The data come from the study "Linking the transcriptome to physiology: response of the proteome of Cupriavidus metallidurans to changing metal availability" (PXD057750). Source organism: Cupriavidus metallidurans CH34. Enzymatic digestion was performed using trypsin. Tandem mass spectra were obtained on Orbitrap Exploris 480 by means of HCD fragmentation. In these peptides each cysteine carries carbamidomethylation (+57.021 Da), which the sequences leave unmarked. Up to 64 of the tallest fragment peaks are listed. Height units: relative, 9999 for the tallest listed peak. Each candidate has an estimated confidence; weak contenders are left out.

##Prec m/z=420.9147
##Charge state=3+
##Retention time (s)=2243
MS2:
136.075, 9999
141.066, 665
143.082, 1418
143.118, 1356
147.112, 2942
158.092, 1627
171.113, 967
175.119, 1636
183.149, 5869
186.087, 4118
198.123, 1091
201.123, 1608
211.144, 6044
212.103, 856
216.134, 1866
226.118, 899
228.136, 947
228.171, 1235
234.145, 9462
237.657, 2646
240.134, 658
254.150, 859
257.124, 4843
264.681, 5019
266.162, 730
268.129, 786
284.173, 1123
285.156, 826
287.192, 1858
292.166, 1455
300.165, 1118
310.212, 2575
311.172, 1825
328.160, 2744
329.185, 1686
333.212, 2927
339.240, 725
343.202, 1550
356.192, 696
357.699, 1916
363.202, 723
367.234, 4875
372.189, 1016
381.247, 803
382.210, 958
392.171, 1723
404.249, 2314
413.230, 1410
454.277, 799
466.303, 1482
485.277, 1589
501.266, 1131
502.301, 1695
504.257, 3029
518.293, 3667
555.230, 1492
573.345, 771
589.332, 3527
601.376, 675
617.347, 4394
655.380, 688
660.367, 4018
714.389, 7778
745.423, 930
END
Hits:
1. YKPLVAANAVSK (99%)
Calculated monoisotopic mass: 1259.7238 Da | Error: -1.2 ppm | Share of listed intensity explained: 43% | From protein: Multidrug efflux system (acrA, Q1LHB6) | Order not shown by the fragments: Y1-K2, P3-L4
Peak annotations: 147.112 = y1 | 234.145 = y2 | 333.212 = y3 | 404.249 = y4 | 518.293 = y5 | 589.332 = y6 | 660.367 = y7 | 292.166 = b2 | 502.301 = b4 | 601.376 = b5 | 216.134 = y2-H2O | 501.266 = y5-NH3 | 372.189 = b3-NH3 | 485.277 = b4-NH3 | 655.380 = b6-NH3 | 257.124 = internal AAN | 285.156 = internal NAV | 310.212 = internal PLV | 328.160 = internal AANA | 339.240 = internal KPL | 356.192 = internal VAAN | 381.247 = internal PLVA | 136.075 = Y immonium